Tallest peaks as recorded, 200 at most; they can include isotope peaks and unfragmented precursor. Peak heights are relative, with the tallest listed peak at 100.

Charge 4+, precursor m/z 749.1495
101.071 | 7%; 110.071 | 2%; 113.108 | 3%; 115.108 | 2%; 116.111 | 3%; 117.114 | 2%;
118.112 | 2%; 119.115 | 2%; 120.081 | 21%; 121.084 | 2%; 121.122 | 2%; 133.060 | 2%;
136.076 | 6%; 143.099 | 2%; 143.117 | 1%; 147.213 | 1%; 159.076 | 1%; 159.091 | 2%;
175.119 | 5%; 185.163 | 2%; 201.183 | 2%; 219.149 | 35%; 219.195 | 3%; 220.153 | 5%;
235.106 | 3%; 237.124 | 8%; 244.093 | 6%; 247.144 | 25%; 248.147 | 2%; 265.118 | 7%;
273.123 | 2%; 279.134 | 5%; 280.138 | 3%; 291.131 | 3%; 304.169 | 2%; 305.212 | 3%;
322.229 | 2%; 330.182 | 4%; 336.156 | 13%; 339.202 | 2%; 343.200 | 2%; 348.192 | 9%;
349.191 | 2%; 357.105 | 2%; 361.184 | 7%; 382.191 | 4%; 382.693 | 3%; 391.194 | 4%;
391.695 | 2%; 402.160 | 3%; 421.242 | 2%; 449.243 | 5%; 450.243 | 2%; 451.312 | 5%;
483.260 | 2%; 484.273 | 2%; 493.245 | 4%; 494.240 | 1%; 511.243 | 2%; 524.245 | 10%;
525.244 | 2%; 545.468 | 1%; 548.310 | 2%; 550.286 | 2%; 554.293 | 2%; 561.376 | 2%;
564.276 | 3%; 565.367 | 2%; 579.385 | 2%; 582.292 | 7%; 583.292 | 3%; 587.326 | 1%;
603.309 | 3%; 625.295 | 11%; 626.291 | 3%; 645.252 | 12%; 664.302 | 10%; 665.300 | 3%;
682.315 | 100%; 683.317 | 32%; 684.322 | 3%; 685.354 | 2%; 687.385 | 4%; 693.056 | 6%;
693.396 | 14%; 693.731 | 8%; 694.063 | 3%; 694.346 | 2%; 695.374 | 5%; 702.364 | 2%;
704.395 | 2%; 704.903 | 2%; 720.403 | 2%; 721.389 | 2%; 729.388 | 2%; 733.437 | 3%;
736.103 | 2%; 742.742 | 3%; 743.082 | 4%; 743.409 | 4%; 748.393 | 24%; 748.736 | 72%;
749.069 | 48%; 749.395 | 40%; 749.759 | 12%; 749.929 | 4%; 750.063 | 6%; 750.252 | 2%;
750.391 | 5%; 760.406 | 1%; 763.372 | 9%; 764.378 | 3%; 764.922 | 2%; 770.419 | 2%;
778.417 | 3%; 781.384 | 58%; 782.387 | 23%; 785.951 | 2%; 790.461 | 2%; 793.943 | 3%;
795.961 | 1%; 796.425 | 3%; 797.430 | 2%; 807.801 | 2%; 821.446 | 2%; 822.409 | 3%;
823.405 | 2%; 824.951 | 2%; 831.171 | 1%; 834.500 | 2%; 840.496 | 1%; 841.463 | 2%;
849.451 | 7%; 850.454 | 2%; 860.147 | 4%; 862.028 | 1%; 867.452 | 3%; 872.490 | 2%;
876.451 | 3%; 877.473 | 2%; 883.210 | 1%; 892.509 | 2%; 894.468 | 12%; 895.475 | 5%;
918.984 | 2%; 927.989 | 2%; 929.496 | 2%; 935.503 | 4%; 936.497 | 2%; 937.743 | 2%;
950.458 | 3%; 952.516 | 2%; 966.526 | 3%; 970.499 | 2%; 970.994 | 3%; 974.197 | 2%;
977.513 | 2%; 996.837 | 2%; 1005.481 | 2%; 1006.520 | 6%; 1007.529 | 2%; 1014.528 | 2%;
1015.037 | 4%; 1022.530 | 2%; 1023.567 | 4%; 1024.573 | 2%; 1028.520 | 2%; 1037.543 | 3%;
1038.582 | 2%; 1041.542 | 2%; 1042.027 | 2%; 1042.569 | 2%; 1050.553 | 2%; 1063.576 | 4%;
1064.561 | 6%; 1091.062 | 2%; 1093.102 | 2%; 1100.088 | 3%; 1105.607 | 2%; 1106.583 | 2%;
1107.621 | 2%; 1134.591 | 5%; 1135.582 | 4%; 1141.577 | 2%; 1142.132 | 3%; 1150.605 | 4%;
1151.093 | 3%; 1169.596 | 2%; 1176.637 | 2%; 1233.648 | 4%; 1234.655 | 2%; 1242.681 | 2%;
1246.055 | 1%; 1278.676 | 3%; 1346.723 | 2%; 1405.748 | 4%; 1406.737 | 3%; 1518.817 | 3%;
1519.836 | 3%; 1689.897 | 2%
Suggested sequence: FVTYALTAVALQHLGLGTDQLVGTYGER 99%
Modified residues: none
Precursor error: +1.0 ppm
Explained intensity: 50%
Backbone bonds with an ion: 16 of 27
From protein: Uncharacterized protein (PHATR_46929, B5Y488)
Position in protein: 41-68
Protein's organism: Phaeodactylum tricornutum
Precursor neutral mass: 2992.569 Da
Annotation: 682.315 y6+ | 781.384 y7+ | 219.149 a2+ | 683.317 y6+ iso1 | 247.144 b2+ | 782.387 y7+ iso1 | 336.156 internal TYA | 894.468 y8+ | 625.295 y5+ | 524.245 y4+ | 664.302 y6-H2O+ | 763.372 y7-H2O+ | 348.192 b3+ | 237.124 internal TY-CO | 101.071 immonium Q | 582.292 b5+ | 849.451 b8-H2O+ | 361.184 y3+ | 265.118 internal TY | 136.076 immonium Y | 244.093 internal DQ | 695.374 b6+ | 175.119 y1+ | 895.475 y8+ iso1 | 220.153 a2+ iso1 | 493.245 b4-H2O+ | 391.194 y7++ | 1015.037 y19++ iso1 | 1233.648 y24-NH3++ | 330.182 b3-H2O+ | 382.191 y7-H2O++ | 764.378 y7-H2O+ iso1 | 564.276 b5-H2O+ | 796.425 b7+ | 665.300 y6-H2O+ iso1 | 966.526 b9+ | 778.417 b7-H2O+ | 684.322 y6+ iso2 | 402.160 internal GTDQ | 116.111 tag reporter | 867.452 b8+ | 113.108 tag reporter | 382.693 y7-H2O++ iso1 | 583.292 b5+ iso1 | 876.451 y8-H2O+ | 970.994 y18-NH3++ iso1 | 235.106 internal YA | 850.454 b8-H2O+ iso1 | 248.147 b2+ iso1 | 554.293 a5+ | 525.244 y4+ iso1 | 1014.528 y19++ | 1176.637 b23-NH3++ | 1022.530 y9+ | 450.243 internal ALQH | 343.200 internal TAVA | 117.114 tag reporter | 119.115 tag reporter | 970.499 y18-NH3++ | 121.122 tag reporter | 115.108 tag reporter | 118.112 tag reporter | 1091.062 y21-NH3++ | 841.463 b16-NH3++ | 110.071 immonium H | 1050.553 b20++ | 764.922 b14++ | 391.695 y7++ iso1 | 797.430 b7+ iso1 | 159.076 internal GT

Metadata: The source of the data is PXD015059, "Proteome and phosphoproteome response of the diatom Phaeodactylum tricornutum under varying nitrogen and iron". Sampled organism(s): Phaeodactylum tricornutum. Conditions of this sample: material: cells. Peptides were generated by digestion with trypsin. MS instrument: LTQ Orbitrap Velos.